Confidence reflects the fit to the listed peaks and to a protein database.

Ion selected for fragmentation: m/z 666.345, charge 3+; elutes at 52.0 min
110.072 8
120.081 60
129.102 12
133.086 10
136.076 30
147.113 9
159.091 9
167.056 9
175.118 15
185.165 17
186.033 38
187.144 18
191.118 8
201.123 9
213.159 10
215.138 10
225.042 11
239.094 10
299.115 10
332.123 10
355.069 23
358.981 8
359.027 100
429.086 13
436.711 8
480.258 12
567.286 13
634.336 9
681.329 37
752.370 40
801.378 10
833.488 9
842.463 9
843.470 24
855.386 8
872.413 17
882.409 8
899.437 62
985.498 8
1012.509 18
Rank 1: LVM[Oxidation]TPENALLFANSAAYR
How sure: confident
Competing matches: n/a
Modified residues: oxidation on M3
Elemental formula: C89H141N23O27S
Monoisotopic mass: 1996.0088 Da
Intensity explained: 49%
Measured neutral mass: 1996.013 Da
Annotation: 175.118 y1 +R | 480.258 y4 +AAY | 567.286 y5 +S | 681.329 y6 +N | 752.370 y7 +A | 899.437 y8 +F | 1012.509 y9 +L | 213.159 b2 +LV | 801.378 b7 | 872.413 b8 +A | 985.498 b9 +L | 882.409 y8-NH3 | 855.386 b8-NH3 | 185.165 a2 | 120.081 imm F | 136.076 imm Y

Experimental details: Cleaved with trypsin. Fragmentation was carried out by HCD, with Q Exactive as the instrument.